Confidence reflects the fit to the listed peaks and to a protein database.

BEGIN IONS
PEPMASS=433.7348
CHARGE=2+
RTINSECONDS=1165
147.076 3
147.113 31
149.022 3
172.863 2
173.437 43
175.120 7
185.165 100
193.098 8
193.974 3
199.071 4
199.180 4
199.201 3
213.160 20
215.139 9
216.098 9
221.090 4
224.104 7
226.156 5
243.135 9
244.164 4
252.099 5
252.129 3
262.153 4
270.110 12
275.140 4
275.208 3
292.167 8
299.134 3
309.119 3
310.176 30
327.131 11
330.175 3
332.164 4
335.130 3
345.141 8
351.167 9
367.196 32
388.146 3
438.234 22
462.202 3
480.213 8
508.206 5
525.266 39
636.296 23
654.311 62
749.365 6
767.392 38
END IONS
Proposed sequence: VLESAGYK
Reliability: 99%
Mods: none | Theoretical neutral mass: 865.4545 Da | Precursor error: +0.6 ppm | Bond coverage: 7 of 7 | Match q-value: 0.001 | Protein: Iron-sulfur protein (CD630_09980, Q18AK0) | Residues: 45-52 | Species: Clostridioides difficile
Assigned peaks: 147.113 (y1); 185.165 (a2); 193.098 (internal-GY-28); 213.160 (b2); 215.139 (internal-LE-28); 216.098 (internal-SAG); 221.090 (internal-GY); 243.135 (internal-LE); 292.167 (y2-18); 310.176 (y2); 345.141 (internal-ESAG); 367.196 (y3); 438.234 (y4); 525.266 (y5); 636.296 (y6-18); 654.311 (y6); 767.392 (y7)

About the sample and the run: Derived from Clostridioides difficile 630. Conditions of this sample: strain: 630; material: cell lysate; extract: RNA-bait pull-down eluate (streptavidin beads). The digestion used trypsin. Instrument used: Orbitrap Fusion. Fragmentation used: HCD.